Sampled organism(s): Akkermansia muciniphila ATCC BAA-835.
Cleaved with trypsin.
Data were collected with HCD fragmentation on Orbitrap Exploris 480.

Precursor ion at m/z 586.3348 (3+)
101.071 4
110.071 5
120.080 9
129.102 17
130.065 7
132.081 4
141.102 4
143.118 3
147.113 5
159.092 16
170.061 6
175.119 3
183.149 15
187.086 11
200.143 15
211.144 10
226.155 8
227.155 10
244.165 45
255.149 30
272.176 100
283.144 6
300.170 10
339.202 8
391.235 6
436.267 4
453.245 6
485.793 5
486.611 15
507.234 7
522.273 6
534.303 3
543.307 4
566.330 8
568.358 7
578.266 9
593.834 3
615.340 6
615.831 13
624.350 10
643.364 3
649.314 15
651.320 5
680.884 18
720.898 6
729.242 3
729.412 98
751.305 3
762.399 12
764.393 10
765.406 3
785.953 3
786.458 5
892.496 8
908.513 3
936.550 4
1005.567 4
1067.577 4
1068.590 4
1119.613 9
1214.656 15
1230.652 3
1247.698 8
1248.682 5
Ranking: {"WIPLQNLKLEMFPK": "75%", "WIPLQNIKLEMFPK": "20%"}
The I/L forms fit the peaks equally well.
Assigned peaks for the first candidate:
101.071 imm(Q)
120.080 imm(F)
129.102 y1-H2O+
147.113 y1+
159.092 imm(W)
183.149 internal-IP-CO
211.144 internal-IP
226.155 y2-H2O+
244.165 y2+
272.176 a2+
300.170 b2+
339.202 internal-PLQ
391.235 y3+
453.245 internal-PLQN
486.611 y12+++
522.273 y4+
566.330 internal-PLQNL
615.340 y10-H2O++
615.831 y10-NH3++
624.350 y10++
651.320 y5+
680.884 y11++
720.898 y12-NH3++
729.412 y12++
764.393 y6+
785.953 y13++
786.458 y13++ 13C
892.496 y7+
1005.567 y8+
1119.613 y9+
1230.652 y10-NH3+
1247.698 y10+